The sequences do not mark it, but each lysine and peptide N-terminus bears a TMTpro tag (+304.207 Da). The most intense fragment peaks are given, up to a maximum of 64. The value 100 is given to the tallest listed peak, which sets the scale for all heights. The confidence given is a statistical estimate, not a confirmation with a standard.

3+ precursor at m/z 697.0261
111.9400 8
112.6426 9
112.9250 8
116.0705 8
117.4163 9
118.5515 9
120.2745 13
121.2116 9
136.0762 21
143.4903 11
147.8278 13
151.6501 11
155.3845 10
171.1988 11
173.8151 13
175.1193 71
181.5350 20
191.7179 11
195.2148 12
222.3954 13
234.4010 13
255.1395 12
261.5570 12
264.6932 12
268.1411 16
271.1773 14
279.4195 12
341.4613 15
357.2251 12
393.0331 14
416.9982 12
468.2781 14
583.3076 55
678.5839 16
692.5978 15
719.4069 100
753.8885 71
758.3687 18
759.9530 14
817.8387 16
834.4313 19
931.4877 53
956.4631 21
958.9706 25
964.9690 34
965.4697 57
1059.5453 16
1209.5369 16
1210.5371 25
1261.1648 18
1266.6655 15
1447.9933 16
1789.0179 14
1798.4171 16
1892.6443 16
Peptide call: YDYQRQPDSGISSIR
Assignment confidence: 99%
Modified residues: only the fixed ones | Precursor error: +0.2 ppm | Intensity explained: 40% | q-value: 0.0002 | Precursor neutral mass: 2088.056 Da | Order taken from the database: Y3-R5, S9-I14
Fragment ions: y1 at 175.1193 | y7 at 719.4069 | y8 at 834.4313 | y9 at 931.4877 | y10 at 1059.5453 | y13(2+) at 753.8885 | b1 at 468.2781 | b2 at 583.3076 | y2-NH3 at 271.1773 | y3-H2O at 357.2251 | Imm-Y at 136.0762

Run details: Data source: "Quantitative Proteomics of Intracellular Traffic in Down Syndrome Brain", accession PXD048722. The biological source of the sample is Mus musculus. Digestion was done with trypsin. MS instrument: Orbitrap Fusion.